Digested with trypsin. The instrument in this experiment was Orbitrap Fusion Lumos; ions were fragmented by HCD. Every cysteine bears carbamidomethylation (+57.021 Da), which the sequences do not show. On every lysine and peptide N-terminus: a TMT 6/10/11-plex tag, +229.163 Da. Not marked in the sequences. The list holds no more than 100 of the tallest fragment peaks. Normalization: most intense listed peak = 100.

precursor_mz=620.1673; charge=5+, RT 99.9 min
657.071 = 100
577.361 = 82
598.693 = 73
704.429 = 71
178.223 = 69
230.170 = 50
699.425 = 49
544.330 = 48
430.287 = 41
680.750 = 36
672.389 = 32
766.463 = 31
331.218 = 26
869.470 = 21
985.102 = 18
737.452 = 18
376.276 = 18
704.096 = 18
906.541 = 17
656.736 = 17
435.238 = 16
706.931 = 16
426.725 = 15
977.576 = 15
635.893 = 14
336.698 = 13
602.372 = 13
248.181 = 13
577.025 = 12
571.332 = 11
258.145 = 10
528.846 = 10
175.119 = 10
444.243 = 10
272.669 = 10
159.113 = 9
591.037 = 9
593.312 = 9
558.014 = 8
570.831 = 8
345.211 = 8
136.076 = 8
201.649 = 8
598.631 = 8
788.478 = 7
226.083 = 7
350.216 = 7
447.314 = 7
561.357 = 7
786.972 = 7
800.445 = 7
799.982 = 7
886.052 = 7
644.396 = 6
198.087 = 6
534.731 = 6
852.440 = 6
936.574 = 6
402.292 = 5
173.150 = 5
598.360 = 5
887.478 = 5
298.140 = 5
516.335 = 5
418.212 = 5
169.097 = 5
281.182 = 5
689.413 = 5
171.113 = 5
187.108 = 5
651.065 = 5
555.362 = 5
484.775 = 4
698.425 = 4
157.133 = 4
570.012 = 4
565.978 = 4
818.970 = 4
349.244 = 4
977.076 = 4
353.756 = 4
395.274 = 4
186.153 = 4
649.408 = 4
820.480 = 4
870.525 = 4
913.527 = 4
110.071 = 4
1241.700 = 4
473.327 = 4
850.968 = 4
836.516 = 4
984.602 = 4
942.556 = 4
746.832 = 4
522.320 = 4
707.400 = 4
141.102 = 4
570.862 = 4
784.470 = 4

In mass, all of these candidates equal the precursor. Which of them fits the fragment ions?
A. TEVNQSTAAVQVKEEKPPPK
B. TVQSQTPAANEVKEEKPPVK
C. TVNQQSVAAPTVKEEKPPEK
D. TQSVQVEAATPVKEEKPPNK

Best fit: C
Matched ions (b and y): 4 for A, 3 for B, 22 for C and 3 for D.

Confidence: 99%
Fragment annotation: 657.071: y11+++ | 704.429: y13+++ | 230.170: intact tag | 699.425: y4 | 544.330: b3 | 430.287: b2 | 680.750: y12+++ | 672.389: b4 | 766.463: y15+++ | 331.218: b1 | 869.470: b6-H2O | 985.102: y11++ | 737.452: y14+++ | 376.276: y1 | 602.372: y3 | 258.145: internal SVA | 528.846: y5++ | 159.113: internal SV-CO | 591.037: y9+++ | 558.014: y8+++ | 350.216: y4++ | 800.445: b5 | 886.052: y9++ | 644.396: a4 | 936.574: y10++ | 402.292: a2 | 887.478: b6 | 516.335: a3 | 169.097: internal AP | 171.113: internal VA | 187.108: internal SV | 913.527: internal PTVKEE | 836.516: y8++ | 141.102: internal AP-CO